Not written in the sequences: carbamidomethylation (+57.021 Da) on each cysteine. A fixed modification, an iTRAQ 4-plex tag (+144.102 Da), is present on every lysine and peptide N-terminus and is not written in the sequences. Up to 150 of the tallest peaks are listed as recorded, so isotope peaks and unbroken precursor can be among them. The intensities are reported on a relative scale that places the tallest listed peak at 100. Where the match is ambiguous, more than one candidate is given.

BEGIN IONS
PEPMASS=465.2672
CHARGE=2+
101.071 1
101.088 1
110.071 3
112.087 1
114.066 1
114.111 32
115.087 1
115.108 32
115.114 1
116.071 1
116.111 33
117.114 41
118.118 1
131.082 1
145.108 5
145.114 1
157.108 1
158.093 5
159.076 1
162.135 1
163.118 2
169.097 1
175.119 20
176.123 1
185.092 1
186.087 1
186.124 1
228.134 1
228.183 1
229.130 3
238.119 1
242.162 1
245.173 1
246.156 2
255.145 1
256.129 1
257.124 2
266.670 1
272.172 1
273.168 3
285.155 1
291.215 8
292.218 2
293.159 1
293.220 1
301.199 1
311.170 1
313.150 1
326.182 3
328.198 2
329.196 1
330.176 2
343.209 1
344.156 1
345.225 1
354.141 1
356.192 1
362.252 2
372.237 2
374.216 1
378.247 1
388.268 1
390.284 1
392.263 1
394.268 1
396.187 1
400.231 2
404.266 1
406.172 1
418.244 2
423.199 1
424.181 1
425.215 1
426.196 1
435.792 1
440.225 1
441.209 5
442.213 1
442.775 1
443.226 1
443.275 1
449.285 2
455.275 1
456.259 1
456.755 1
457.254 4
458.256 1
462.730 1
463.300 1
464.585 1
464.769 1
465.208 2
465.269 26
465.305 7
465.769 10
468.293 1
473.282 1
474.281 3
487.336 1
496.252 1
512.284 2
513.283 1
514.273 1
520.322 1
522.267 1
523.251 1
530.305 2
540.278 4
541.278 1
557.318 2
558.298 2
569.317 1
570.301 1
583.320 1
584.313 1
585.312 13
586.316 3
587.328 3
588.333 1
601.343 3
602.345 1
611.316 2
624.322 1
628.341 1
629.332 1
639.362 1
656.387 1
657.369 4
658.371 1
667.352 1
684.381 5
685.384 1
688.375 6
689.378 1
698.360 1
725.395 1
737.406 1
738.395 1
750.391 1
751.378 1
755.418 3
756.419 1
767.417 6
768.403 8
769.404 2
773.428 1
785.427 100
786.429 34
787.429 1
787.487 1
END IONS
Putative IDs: {"QVTNPAR": "good, 95%"}
PTMs: only the fixed ones
Molecular formula: C36[13C]3H68N13[15N]O12
Monoisotopic mass: 928.5212 Da
Precursor mass error: -1.5 ppm
Matched intensity: 47%
Backbone bonds with an ion: 6 of 6
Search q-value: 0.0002
Protein: Sphingomyelin phosphodiesterase 4 (Smpd4, Q6ZPR5)
Protein positions: 755-761
Taxon: Mus musculus
Precursor neutral mass: 928.520 Da
Peak annotations: imm. Q (101.071); imm. R-NH3 (112.087); tag reporter (114.111); tag reporter (115.108); tag reporter (115.114); tag reporter (116.111); tag reporter (117.114); tag reporter+i (118.118); intact tag (145.108); y1-H2O (157.108); y1-NH3 (158.093); y1 (175.119); y1+i (176.123); y4^2 (229.130); a1 (245.173); y2 (246.156); b1 (273.168); int(TNP) (313.150); y3-NH3 (326.182); y3 (343.209); b2 (372.237); y4-NH3 (440.225); b3-H2O (455.275); precursor-H2O^2 (456.259); precursor-NH3^2 (456.755); y4 (457.254); y4+i (458.256); precursor^2 (465.269); precursor^2+i (465.769); b3 (473.282); y5 (558.298); b4-H2O (569.317); b4-NH3 (570.301); b4 (587.328); b4+i (588.333); y6-H2O (639.362); a5 (656.387); y6 (657.369); y6+i (658.371); b5-NH3 (667.352); b5 (684.381); b5+i (685.384); b6-H2O (737.406); b6-NH3 (738.395); b6 (755.418); b6+i (756.419)
Further peaks fit a co-eluting peptide: PSAGQVAR/2 at m/z 465.27, with b2 (329.196); y3 (345.225); b3 (400.231); y5 (530.305); b5 (585.312); y6 (601.343); y7 (688.375)

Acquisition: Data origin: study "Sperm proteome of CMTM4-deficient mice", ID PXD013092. Biological source: Mus musculus. Experimental condition: material: sperm; itraq mix: Cmtm4 knockout and wild type. The proteins had been digested by trypsin. The mass spectrometer used for acquisition was Q Exactive.